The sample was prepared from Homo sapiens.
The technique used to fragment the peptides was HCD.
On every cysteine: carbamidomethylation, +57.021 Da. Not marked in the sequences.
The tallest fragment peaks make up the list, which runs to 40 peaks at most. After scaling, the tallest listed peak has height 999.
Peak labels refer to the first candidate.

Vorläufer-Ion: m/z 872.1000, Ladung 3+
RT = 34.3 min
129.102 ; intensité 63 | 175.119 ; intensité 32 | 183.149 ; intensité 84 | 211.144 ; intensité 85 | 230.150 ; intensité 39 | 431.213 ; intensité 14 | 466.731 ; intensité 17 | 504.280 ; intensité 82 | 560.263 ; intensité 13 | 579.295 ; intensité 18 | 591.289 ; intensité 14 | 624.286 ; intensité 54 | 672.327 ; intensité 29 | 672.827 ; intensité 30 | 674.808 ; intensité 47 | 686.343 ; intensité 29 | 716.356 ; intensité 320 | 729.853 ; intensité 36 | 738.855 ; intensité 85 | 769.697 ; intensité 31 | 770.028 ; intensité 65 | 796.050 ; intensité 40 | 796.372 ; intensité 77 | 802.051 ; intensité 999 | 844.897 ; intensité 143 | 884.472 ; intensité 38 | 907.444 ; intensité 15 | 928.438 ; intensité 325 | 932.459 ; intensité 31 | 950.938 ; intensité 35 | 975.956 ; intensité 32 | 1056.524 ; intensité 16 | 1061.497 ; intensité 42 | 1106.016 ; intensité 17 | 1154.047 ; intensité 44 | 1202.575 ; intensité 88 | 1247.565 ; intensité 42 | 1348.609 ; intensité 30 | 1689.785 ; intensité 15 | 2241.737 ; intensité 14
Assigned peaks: y1 (175.12), a2 (183.15), b2 (211.14), y4 (504.28), y10 2+ (579.30), int(PPTSAH) (591.29), y12 2+ (672.33), y12 2+ iso1 (672.83), y6 (716.36), y22 3+ (769.70), y22 3+ iso1 (770.03), y23 3+ (802.05), y8 (928.44), y18 2+ (975.96), y9 (1056.52), y22 2+ (1154.05), y23 2+ (1202.58)
Putative peptide: PLPPTSAHGNVAEGETKPDPDVTER
Confidence: probable, 90%
Could also be: none
Modified residues: none
Mass error: +4.2 ppm
Intensity explained: 71%
Bonds covered: 10 of 24
Protein match: Hemopexin (HPX, P02790)
Residues: 25-49
Protein's organism: Homo sapiens
Precursor neutral mass: 2613.278 Da